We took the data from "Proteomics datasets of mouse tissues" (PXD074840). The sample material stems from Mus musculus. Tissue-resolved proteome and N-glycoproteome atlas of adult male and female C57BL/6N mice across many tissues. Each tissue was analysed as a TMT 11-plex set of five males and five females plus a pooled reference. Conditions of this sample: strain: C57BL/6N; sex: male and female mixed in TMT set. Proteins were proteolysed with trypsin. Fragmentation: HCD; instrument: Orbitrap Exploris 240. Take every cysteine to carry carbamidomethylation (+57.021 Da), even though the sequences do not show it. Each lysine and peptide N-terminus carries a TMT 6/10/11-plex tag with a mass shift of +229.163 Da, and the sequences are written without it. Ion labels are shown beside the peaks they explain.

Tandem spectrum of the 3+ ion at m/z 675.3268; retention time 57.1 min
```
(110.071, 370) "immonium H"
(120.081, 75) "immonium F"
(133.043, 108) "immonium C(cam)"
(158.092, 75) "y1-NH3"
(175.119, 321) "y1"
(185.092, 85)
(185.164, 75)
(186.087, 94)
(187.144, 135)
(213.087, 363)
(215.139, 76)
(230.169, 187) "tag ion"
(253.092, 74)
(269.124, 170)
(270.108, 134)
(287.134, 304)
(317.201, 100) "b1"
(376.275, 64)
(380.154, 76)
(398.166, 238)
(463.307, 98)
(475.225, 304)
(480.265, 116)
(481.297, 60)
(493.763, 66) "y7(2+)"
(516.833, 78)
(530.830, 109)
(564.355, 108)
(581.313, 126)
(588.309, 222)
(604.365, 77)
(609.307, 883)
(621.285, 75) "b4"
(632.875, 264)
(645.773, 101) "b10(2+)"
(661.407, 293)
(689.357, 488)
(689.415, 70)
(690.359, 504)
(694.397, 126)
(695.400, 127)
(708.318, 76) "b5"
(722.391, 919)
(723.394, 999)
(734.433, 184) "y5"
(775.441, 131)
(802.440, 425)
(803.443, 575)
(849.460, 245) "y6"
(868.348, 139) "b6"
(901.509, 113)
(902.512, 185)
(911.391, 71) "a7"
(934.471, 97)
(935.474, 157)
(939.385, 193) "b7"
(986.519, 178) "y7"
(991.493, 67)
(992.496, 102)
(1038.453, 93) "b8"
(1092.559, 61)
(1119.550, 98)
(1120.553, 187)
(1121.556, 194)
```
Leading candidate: SCGSSCAVHDLIFWR
Estimated probability: 0.99
Modifications: only the fixed ones
Molecular formula: C85[13C]4H135N24[15N]O25S2
Calculated monoisotopic mass: 2022.9607 Da
Mass error: -1.0 ppm
Protein match: Isoform 3 of Reticulon-3 (Rtn3, Q9ES97-3)
Protein's organism: Mus musculus